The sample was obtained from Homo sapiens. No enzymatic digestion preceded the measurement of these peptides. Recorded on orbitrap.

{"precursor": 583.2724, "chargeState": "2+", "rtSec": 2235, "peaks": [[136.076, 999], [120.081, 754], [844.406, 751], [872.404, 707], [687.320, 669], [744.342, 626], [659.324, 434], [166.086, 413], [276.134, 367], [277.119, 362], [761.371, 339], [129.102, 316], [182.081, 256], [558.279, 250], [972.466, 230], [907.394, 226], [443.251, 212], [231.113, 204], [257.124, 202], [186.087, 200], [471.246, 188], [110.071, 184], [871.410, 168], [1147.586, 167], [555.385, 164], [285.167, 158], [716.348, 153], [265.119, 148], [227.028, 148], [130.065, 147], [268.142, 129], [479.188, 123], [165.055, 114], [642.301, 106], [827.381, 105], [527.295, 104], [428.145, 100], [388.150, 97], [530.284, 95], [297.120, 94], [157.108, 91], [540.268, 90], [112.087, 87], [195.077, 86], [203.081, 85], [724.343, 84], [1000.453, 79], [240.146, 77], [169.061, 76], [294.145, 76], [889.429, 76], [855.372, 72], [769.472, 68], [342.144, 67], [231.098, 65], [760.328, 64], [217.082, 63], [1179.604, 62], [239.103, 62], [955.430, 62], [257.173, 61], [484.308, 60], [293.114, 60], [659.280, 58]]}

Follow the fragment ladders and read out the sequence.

Precursor neutral mass is 1164.530 Da (m/z 583.2724, charge state 2+).

Take a proton (1.007) as the start and read the b series from the N-terminus:
b2 285.167: +284.160 = a gap, perhaps Q + R
b3 471.246: +186.079 = W
b4 558.279: +87.033 = S
b5 687.320: +129.041 = E
b6 744.342: +57.022 = G
b7 872.404: +128.062 = Q
b8 1000.453: +128.049 = Q
From the end of the b ladder to the whole peptide (MH+, less water): 147.07 = F

Reading, N- to C-terminus: <284.160>WSEGQQF (unresolved stretches are given as masses).

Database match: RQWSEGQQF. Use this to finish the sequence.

284.160: RQ, 284.160 by calculation
Calculated mass 1164.531 Da; observed 1164.530 Da.

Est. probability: 99%
Annotation:
y1	166.086
y2	294.145
b2	285.167
b3	471.246
b4	558.279
b5	687.320
b6	744.342
b7	872.404
b8	1000.453
y2-H2O	276.134
y2-NH3	277.119
b2-NH3	268.142
b4-H2O	540.268
b7-NH3	855.372
a2	257.173
a3	443.251
a4	530.284
a5	659.324
a6	716.348
a7	844.406
a8	972.466
imm(R-NH3)	112.087
imm(F)	120.081